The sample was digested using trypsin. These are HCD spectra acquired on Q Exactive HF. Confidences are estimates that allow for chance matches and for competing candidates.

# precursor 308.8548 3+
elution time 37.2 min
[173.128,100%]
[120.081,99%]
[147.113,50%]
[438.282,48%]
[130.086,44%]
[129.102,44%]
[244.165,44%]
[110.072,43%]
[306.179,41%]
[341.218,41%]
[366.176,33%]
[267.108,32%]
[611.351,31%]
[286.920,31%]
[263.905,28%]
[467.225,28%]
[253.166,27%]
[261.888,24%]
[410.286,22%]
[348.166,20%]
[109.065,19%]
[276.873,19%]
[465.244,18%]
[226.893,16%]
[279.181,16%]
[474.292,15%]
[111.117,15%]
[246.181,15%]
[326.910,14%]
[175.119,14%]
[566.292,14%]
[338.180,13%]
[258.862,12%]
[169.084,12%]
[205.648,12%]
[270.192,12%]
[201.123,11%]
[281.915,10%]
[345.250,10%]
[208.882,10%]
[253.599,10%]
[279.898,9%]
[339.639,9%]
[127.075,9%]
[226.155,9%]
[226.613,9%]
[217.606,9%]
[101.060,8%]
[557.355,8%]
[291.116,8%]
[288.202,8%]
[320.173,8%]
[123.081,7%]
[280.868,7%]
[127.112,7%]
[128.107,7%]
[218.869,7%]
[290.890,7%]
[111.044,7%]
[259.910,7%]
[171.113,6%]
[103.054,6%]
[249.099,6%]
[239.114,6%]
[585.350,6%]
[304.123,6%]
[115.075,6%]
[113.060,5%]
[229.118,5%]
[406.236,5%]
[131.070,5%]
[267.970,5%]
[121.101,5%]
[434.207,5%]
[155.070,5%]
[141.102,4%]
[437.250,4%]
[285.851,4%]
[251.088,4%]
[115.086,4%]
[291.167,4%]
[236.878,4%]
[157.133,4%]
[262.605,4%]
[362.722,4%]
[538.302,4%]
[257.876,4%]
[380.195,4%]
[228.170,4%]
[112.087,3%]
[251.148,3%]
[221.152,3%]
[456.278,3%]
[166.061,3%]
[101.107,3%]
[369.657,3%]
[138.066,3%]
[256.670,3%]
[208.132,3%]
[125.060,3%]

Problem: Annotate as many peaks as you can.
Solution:
m/z 101.107: immonium K
m/z 110.072: immonium H
m/z 129.102: y1-H2O
m/z 130.086: y1-NH3
m/z 147.113: y1
m/z 173.128: y3^2
m/z 201.123: b2
m/z 228.170: y2-H2O
m/z 246.181: y2
m/z 306.179: y5^2
m/z 320.173: internal SIH-H2O
m/z 338.180: internal SIH
m/z 345.250: y3
m/z 348.166: internal HEV-H2O
m/z 362.722: y6^2
m/z 366.176: internal HEV
m/z 380.195: internal IHE
m/z 406.236: y7^2
m/z 456.278: y4-H2O
m/z 465.244: internal HEVV
m/z 467.225: internal SIHE
m/z 474.292: y4
m/z 611.351: y5

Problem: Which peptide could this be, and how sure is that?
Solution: {"ISIHEVVK": "good"}

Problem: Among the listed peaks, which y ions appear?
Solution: y1, y2, y3, y4, y5, y6 and y7.